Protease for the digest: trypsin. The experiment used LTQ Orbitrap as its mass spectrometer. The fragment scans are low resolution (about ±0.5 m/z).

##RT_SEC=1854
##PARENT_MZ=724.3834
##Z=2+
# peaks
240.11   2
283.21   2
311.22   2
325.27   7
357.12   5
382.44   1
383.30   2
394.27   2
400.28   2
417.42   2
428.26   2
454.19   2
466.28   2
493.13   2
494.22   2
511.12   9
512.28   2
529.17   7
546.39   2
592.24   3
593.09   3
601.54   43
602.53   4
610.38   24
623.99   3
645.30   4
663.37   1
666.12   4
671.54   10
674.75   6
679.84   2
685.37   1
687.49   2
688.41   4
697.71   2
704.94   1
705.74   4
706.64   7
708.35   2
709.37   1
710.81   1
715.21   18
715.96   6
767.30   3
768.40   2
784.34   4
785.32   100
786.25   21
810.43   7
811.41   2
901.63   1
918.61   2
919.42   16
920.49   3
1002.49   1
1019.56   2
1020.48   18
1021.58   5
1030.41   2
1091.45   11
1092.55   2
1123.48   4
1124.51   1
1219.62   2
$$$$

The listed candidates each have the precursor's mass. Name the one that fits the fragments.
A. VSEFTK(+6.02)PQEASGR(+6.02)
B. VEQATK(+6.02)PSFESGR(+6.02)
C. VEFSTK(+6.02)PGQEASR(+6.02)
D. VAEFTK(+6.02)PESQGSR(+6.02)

B.

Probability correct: 0.99
Interpreted peaks:
y7	785.32
y11-H2O++	601.54
y11++	610.38
y7 13C	786.25
y9	1020.48
prec-H2O++	715.21
y8	919.42
y10	1091.45
b5-H2O	511.12
b5	529.17
y3	325.27
y12++	674.75
b3	357.12
y9 13C	1021.58
b6-H2O	645.30
y6	688.41
b10	1123.48
y8 13C	920.49
y7-H2O	767.30
y11	1219.62
b4	428.26
y10++	546.39
y10 13C	1092.55
y4	454.19
b10 13C	1124.51